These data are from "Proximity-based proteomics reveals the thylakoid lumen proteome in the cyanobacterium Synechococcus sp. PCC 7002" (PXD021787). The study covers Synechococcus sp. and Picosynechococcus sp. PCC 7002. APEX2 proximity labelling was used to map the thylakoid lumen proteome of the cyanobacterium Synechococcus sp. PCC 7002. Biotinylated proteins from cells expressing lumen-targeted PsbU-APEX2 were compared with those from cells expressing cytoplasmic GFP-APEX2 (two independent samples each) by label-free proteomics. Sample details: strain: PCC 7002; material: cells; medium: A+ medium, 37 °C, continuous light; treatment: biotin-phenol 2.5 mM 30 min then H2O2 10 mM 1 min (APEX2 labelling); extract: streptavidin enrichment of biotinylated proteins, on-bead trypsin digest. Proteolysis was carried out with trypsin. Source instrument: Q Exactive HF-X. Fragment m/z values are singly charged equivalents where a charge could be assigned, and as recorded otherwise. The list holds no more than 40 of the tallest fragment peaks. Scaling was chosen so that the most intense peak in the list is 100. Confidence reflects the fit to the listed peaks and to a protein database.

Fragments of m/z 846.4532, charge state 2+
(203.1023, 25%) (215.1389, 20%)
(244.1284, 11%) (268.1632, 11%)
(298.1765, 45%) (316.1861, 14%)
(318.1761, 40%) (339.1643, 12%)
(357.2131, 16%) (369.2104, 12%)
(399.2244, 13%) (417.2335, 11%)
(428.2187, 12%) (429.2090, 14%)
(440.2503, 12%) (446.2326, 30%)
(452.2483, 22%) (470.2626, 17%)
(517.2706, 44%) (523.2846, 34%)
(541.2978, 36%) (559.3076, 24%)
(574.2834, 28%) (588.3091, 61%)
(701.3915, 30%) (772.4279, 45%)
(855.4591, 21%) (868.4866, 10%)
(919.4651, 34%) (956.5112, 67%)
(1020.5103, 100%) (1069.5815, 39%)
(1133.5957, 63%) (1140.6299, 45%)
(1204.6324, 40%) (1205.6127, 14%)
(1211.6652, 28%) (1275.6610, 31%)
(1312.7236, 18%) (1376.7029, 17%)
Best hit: TTLTAAITM[+15.9949]ALAAQGGGK
Est. probability: 0.99
Elemental formula: C71H126N20O25S | Bonds covered: 13 of 17 | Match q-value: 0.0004 | Residues the ladder does not order: G15-K18
Annotated peaks:
- b2, 203.10
- int. TL, 215.14
- y3-NH3, 244.13
- b3-H2O, 298.18
- b3, 316.19
- y4, 318.18
- int. LTAA, 357.21
- b4-H2O, 399.22
- b4, 417.23
- y5-NH3, 429.21
- y5, 446.23
- b5-H2O, 470.26
- y6, 517.27
- b6-H2O, 541.30
- b6, 559.31
- y7, 588.31
- y8, 701.39
- y9, 772.43
- y10, 919.47
- y11-CH4SO, 956.51
- y11, 1020.51
- y12, 1133.60
- y13-CH4SO, 1140.63
- y13, 1204.63
- y14-CH4SO, 1211.67
- y14, 1275.66
- y15-CH4SO, 1312.72